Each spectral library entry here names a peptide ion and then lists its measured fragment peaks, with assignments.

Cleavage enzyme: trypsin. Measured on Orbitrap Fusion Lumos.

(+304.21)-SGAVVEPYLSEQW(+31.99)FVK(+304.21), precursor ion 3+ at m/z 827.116
136.08	8	Y immonium
226.82	56	?
226.83	9	?
233.13	13	internal PY-28
240.10	4	?
261.12	19	internal PY
296.12	4	?
330.11	7	?
337.66	4	?
359.72	6	?
374.21	5	internal PYL
392.25	6	b1
424.24	10	?
450.32	5	?
451.32	80	y1
520.30	20	b3
542.31	5	?
550.39	37	y2
554.31	5	?
619.37	62	b4
638.35	5	?
640.85	5	?
653.99	4	?
680.36	5	?
697.45	23	y3
704.43	5	?
718.44	38	b5
745.50	6	?
794.43	6	?
816.51	6	?
817.52	8	?
846.48	6	?
847.48	100	b6
865.94	5	?
866.46	6	?
898.50	6	y4-17
915.53	10	y4
916.52	5	?
990.16	4	?
1018.34	4	?
1026.56	6	y5-17
1033.55	6	?
1043.58	9	y5
1107.59	18	b8
1119.47	4	?
1200.97	5	?
1259.66	7	y7
1262.32	5	?
1288.35	5	?
How sure: 90%

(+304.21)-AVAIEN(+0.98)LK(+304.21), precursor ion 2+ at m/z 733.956
226.81	26	?
226.83	37	?
230.17	14	?
251.82	3	?
289.30	3	?
305.21	17	whole tag
348.26	5	a1
376.25	21	b1
387.27	15	?
390.30	4	?
418.30	16	?
423.36	3	?
451.32	24	y1
462.79	4	?
475.32	21	b2
485.47	3	?
527.31	6	?
531.38	4	?
546.36	17	b3
564.40	40	y2
573.33	4	?
583.85	4	?
630.35	4	?
657.37	9	?
659.44	12	b4
660.43	4	?
679.43	18	y3
679.90	4	?
701.91	100	?
738.40	4	?
745.32	6	?
747.44	5	?
788.48	15	b5
808.47	9	y4
821.99	4	?
846.51	4	?
865.53	4	?
872.45	4	?
894.49	4	?
903.51	20	b6
921.55	7	y5
983.49	6	?
992.60	5	y6
1016.57	10	?
1049.52	8	?
1080.56	5	?
1091.67	3	y7
1155.87	4	?
1241.69	25	?
1245.69	15	?
1247.71	9	?
1305.66	6	?
1309.80	17	?
1310.78	11	?
1311.78	13	?
1312.71	10	?
How sure: 99%